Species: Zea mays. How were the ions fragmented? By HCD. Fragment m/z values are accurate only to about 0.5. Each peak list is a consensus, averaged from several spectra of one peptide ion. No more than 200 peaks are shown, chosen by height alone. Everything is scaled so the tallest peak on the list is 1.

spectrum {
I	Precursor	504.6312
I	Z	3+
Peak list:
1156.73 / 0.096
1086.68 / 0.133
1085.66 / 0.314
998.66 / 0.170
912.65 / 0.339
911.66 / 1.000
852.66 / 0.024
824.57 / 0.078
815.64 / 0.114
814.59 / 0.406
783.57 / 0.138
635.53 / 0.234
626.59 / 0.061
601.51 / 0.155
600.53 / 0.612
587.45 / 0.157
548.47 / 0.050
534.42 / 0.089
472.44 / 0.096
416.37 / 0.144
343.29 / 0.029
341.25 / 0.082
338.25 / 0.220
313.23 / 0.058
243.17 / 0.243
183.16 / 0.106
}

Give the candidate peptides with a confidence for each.
EIIASSPVDLALRK
ID confidence: secure, 99%

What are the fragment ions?
y8 (911.66), y5 (600.53), y7 (814.59), y8 M+1 (912.65), y10 (1085.66), b2 (243.17), y12 2+ (635.53), b3-H2O (338.25), y9 (998.66), y5 M+1 (601.51), y3 (416.37), y10 M+1 (1086.68), y7 M+1 (815.64), y11 (1156.73), y10-H2O 2+ (534.42), y12-H2O 2+ (626.59)